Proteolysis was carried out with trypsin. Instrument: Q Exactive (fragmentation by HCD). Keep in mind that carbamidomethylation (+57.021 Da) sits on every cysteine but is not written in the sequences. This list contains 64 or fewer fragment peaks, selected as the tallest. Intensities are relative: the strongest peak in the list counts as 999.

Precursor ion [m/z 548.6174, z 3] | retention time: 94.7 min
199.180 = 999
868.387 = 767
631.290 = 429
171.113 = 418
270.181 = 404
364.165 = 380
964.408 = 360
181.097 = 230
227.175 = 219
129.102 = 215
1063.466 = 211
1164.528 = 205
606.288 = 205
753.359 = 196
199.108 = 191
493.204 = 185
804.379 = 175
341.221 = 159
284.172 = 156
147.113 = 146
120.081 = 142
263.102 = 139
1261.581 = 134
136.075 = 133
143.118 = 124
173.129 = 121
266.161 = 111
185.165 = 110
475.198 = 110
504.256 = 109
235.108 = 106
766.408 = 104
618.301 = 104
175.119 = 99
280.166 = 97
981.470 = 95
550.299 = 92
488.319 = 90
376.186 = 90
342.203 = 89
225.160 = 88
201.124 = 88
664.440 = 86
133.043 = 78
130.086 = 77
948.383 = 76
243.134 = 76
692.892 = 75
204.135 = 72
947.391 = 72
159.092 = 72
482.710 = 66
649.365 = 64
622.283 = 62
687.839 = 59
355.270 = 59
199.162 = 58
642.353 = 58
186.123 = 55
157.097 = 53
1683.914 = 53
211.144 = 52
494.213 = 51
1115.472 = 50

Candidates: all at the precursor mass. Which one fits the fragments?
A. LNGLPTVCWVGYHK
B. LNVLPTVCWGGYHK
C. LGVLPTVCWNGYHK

Selected: C, LGVLPTVCWNGYHK.

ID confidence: secure
Assigned peaks: 129.10 y(1)-H2O, 130.09 y(1)-NH3, 133.04 C(cam) immonium, 136.08 Y immonium, 143.12 a(2), 147.11 y(1), 159.09 W immonium, 171.11 b(2), 266.16 y(2)-H2O, 270.18 b(3), 284.17 y(2), 482.71 y(7)²⁺, 504.26 y(4), 618.30 y(5), 622.28 y(10)-H2O²⁺, 631.29 y(10)²⁺, 687.84 y(11)²⁺, 804.38 y(6), 947.39 y(7)-NH3, 964.41 y(7), 1063.47 y(8), 1164.53 y(9), 1261.58 y(10)